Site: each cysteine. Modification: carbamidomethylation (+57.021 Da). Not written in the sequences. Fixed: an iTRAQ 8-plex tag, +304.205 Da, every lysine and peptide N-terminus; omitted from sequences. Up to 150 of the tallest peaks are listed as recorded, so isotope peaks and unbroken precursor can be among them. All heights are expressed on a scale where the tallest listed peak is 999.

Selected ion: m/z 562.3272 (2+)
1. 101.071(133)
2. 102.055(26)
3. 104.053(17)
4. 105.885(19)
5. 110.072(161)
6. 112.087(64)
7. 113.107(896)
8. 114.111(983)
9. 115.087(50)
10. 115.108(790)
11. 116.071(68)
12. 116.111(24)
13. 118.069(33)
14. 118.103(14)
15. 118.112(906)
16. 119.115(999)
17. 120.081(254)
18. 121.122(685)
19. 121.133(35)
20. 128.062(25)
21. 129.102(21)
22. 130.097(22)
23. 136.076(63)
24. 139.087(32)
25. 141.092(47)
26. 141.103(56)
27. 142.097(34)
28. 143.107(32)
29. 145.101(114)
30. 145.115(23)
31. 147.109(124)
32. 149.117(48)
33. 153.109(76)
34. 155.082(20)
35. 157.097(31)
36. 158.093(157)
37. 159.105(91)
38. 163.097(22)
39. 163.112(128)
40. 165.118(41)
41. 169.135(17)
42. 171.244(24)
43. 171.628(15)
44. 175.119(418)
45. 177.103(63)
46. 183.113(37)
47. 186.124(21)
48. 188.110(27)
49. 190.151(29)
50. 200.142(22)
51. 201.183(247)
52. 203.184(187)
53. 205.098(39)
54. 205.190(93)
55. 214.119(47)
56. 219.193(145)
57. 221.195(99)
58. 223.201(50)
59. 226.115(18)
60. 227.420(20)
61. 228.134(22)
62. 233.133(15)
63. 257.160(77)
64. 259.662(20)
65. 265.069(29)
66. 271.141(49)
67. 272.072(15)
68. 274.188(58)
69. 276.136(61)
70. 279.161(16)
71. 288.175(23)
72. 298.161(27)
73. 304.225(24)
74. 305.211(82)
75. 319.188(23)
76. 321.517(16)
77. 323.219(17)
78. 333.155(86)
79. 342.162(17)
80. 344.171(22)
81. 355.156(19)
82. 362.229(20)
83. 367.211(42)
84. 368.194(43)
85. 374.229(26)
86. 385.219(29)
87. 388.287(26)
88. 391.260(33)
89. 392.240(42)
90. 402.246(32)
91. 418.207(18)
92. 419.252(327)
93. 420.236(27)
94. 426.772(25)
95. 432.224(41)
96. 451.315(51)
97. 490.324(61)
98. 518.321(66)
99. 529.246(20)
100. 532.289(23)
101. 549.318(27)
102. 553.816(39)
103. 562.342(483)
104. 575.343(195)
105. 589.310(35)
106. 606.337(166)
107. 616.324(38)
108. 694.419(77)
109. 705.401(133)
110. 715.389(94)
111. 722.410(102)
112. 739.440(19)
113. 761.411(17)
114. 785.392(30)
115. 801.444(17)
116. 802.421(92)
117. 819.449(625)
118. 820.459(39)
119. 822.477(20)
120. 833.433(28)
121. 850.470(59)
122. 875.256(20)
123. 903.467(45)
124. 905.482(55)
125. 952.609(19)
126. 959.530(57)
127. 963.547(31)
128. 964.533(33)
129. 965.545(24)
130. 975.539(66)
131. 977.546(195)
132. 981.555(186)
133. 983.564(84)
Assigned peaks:
reporter ion 119.12
reporter ion 114.11
reporter ion 118.11
reporter ion 113.11
reporter ion 115.11
reporter ion 121.12
y1 175.12
b1 419.25
b3 575.34
y5 606.34
y1-NH3 158.09
imm. Q 101.07
y6 705.40
b4 722.41
GFQ internal 333.16
tag ion 305.21
a4 694.42
y2-NH3 257.16
b2 518.32
imm. R-NH3 112.09
a2 490.32
b5 850.47
y2 274.19
VGFQ internal 432.22
p-NH3++ 553.82
y5-NH3 589.31
a1 391.26
y3 402.25
y3-NH3 385.22
b5-NH3 833.43
y4 549.32
reporter ion 116.11
y4-NH3 532.29
a5 822.48
reporter ion 118.10
Putative peptide: NVGFQVR (0.99)
Modified residues: only the fixed ones
Calculated monoisotopic mass: 1122.6452 Da
Bonds covered: 6 of 6
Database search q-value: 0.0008
Order not shown by the fragments: none

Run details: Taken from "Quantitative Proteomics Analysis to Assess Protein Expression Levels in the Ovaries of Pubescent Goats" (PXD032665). The sample comes from Capra hircus. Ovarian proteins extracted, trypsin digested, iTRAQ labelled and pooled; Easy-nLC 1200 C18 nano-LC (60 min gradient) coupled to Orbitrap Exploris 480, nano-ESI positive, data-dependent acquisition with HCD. Sample details: strain: Anhui white goat; material: ovary; itraq mix: prepubertal and pubertal ovaries. Proteolytic enzyme: trypsin.